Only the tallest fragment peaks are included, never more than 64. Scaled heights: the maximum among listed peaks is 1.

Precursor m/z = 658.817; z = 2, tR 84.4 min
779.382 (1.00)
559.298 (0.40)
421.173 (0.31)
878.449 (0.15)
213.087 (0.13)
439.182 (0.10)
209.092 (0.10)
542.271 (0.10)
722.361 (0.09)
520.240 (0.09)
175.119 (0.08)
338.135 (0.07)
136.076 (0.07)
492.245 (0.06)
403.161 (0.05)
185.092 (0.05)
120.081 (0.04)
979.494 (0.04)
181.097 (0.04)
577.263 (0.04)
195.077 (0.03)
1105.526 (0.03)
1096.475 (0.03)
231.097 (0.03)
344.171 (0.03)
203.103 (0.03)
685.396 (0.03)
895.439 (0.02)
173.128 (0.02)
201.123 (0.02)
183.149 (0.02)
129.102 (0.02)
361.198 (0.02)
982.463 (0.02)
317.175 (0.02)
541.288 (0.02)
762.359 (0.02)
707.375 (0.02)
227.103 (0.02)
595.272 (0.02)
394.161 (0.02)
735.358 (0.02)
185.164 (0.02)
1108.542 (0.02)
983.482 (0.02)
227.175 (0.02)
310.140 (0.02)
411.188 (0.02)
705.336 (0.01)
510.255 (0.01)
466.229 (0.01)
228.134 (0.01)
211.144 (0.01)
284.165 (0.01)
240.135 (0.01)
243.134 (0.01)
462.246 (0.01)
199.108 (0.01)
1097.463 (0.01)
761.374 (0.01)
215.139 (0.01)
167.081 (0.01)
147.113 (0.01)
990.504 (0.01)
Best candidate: [-17.0265]-QPETVGYPTWR
Certainty: 0.99
Molecular formula: C61H85N15O18; Explained intensity: 82%; Bonds covered: 9 of 10; Measured neutral mass: 1315.619 Da; Order taken from the database: Q1-P2
Marked peaks:
m/z 175.119: y1
m/z 361.198: y2
m/z 462.246: y3
m/z 559.298: y4
m/z 722.361: y5
m/z 779.382: y6
m/z 878.449: y7
m/z 979.494: y8
m/z 1108.542: y9
m/z 209.092: b2
m/z 338.135: b3
m/z 439.182: b4
m/z 595.272: b6
m/z 344.171: y2-NH3
m/z 541.288: y4-H2O
m/z 542.271: y4-NH3
m/z 705.336: y5-NH3
m/z 761.374: y6-H2O
m/z 762.359: y6-NH3
m/z 421.173: b4-H2O
m/z 520.240: b5-H2O
m/z 577.263: b6-H2O
m/z 181.097: a2
m/z 310.140: a3
m/z 411.188: a4
m/z 173.128: internal-TV-CO
m/z 199.108: internal-PT
m/z 201.123: internal-TV
m/z 203.103: internal-ET-CO
m/z 213.087: internal-ET-H2O
m/z 227.103: internal-PE
m/z 231.097: internal-ET
m/z 136.076: immonium Y

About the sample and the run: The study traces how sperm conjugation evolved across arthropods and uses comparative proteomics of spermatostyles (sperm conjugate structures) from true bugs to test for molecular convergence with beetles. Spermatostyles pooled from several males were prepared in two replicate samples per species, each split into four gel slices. Sample details: organism: Cuerna striata; material: spermatostyles (pooled from several males); extract: SDS-PAGE gel slice, in-gel tryptic digest; fraction: gel slice 4. Proteins were cut into peptides with trypsin. MS instrument: Orbitrap Fusion Lumos.